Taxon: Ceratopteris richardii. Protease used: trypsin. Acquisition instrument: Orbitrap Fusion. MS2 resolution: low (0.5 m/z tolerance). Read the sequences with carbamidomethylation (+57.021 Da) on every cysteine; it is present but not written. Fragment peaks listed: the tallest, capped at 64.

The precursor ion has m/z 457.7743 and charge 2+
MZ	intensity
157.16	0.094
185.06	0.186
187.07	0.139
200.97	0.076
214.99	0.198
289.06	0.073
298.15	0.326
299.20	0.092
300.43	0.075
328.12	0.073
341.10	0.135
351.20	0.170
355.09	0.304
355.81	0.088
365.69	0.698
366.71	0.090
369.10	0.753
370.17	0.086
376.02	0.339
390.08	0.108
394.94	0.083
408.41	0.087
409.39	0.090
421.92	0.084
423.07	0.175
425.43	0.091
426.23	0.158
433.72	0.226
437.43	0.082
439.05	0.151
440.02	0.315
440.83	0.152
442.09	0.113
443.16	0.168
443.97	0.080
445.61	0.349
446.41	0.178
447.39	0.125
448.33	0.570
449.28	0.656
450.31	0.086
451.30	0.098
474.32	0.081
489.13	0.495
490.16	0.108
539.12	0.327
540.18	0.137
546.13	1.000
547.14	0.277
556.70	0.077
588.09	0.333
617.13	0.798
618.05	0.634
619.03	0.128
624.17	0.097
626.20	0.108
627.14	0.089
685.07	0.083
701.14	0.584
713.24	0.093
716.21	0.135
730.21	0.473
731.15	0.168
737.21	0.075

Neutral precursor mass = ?
Applying (m/z − 1.00728) × 2 yields 913.534 Da.

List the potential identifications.
ALLAGLSNR (firm, 99%)

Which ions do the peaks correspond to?
185.06 = b2; 289.06 = y2; 298.15 = b3; 365.69 = y7^2; 369.10 = b4; 370.17 = b4+i; 376.02 = y3; 426.23 = b5; 448.33 = precursor-H2O^2; 489.13 = y4; 490.16 = y4+i; 539.12 = b6; 540.18 = b6+i; 546.13 = y5; 547.14 = y5+i; 617.13 = y6; 626.20 = b7; 730.21 = y7; 731.15 = y7+i

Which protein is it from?
Protein kinase domain-containing protein (KP509_19G015100, A0A8T2SLP7), residues 52 to 60.